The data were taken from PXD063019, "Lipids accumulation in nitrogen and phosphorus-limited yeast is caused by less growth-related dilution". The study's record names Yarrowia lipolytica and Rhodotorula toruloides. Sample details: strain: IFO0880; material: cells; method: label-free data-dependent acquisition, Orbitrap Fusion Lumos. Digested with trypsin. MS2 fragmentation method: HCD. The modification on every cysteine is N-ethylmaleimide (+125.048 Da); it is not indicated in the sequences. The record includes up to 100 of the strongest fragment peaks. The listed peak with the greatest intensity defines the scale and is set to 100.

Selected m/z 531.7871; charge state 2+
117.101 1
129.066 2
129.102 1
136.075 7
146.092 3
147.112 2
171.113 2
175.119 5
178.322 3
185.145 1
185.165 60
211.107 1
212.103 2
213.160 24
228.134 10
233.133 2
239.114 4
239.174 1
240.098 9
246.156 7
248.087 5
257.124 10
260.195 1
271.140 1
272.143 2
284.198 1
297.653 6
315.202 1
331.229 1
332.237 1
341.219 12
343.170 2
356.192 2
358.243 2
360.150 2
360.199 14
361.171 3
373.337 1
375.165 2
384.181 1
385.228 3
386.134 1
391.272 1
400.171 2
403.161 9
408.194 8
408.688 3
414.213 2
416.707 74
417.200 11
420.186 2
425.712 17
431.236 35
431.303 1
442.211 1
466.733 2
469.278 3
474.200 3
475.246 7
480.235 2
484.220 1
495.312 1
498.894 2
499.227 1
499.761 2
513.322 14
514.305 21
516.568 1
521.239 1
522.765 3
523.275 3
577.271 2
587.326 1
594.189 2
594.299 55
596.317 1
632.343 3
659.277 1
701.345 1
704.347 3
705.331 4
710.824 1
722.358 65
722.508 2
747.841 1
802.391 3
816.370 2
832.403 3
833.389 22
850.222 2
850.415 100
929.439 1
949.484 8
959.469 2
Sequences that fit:
1) LVQQYANAR | very high
Molecular formula: C46H75N15O14; Monoisotopic mass: 1061.5618 Da; Precursor mass error: -2.0 ppm; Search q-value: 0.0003
Fragment ions: 175.119: y1, 246.156: y2, 360.199: y3, 431.236: y4, 594.299: y5, 297.653: y5++, 722.358: y6, 850.415: y7, 425.712: y7++, 949.484: y8, 475.246: y8++, 213.160: b2, 341.219: b3, 469.278: b4, 632.343: b5, 343.170: y3-NH3, 414.213: y4-NH3, 577.271: y5-NH3, 705.331: y6-NH3, 833.389: y7-NH3, 417.200: y7-NH3++, 466.733: y8-NH3++, 185.165: a2, 523.275: p-NH3++, 228.134: int VQ, 257.124: int QQ, 356.192: int VQQ, 420.186: int QQY, 136.075: immonium Y